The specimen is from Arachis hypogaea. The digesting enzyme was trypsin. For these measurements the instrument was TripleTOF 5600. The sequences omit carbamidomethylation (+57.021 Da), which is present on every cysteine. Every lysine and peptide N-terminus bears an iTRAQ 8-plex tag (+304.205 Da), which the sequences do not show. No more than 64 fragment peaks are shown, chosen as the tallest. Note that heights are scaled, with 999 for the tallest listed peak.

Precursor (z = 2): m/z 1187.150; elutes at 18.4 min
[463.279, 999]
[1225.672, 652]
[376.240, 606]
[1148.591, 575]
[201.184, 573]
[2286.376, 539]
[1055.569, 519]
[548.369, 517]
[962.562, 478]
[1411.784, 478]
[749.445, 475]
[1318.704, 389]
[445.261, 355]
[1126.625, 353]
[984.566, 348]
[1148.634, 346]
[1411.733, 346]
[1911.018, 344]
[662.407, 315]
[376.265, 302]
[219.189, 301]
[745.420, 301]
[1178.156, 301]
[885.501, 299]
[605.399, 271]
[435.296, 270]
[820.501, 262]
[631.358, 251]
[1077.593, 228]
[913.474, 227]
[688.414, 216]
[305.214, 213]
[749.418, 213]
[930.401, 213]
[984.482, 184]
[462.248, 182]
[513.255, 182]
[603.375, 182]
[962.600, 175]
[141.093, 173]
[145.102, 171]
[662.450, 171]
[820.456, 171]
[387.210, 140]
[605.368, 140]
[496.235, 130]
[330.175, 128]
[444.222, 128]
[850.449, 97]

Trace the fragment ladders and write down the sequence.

The precursor's neutral mass is 2372.285 Da, given m/z 1187.150 and charge 2+.

From the C-terminus, the y series, with water plus one proton (19.018) as its origin:
y2 548.369: +529.351 = a gap that may be K(+304.21) + P (this step gives no order)
y3 605.399: +57.030 = G
y4 662.407: +57.008 = G
y5 749.445: +87.038 = S
y6 820.501: +71.056 = A
y8 962.562: +142.061 = maybe A + A
y9 1077.593: +115.031 = D
y10 1148.634: +71.041 = A
y? 1911.018: +762.384 = an unassigned stretch
Subtract the last y ion from the whole peptide (MH+): 462.27 = a gap that may be A + S, or G + T, after taking off the terminal +304.21 (this step gives no order)

b series (read from the N-terminus; start 1.007, a proton):
b1 376.240: +375.233 = A with the terminal +304.21
b2 463.279: +87.039 = S
b4 631.358: +168.079 = a gap that may be A + P (this step gives no order)
b? 745.420: +114.062 = maybe N, or G + G
b? 984.566: +239.146 = an unassigned stretch
b? 1126.625: +142.059 = maybe A + A

Given the precursor mass, the b ion at 1126.625 and the y ion at 1148.634 break bonds that are 99.04 apart: V

Result: AS{168.079}{114.062}{239.146}{142.059}VAD{142.061}ASGG{529.351}, incomplete where a mass is shown.

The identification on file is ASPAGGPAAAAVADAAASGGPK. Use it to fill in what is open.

168.079 Da is PA, whose residues add up to 168.090.
114.062 Da is GG, whose residues add up to 114.043.
239.146 Da is PAA, whose residues add up to 239.127.
142.059 Da is AA, whose residues add up to 142.074.
142.061 Da is AA, whose residues add up to 142.074.
529.351 Da is PK[+304.2054], whose residues add up to 529.353.
Its calculated mass is 2372.291 Da, and the precursor gives 2372.285.

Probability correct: 99%
Fragment annotation:
305.214 → intact tag
376.240 → b1
435.296 → a2
445.261 → b2-H2O
463.279 → b2
548.369 → y2
603.375 → a4
605.399 → y3
631.358 → b4
662.407 → y4
688.414 → b5
745.420 → b6
749.445 → y5
820.501 → y6
885.501 → a8
913.474 → b8
962.562 → y8
984.566 → b9
1055.569 → b10
1077.593 → y9
1126.625 → b11
1148.634 → y10
1178.156 → p-H2O²⁺
1225.672 → b12
1318.704 → y12
1411.733 → b14
1911.018 → y20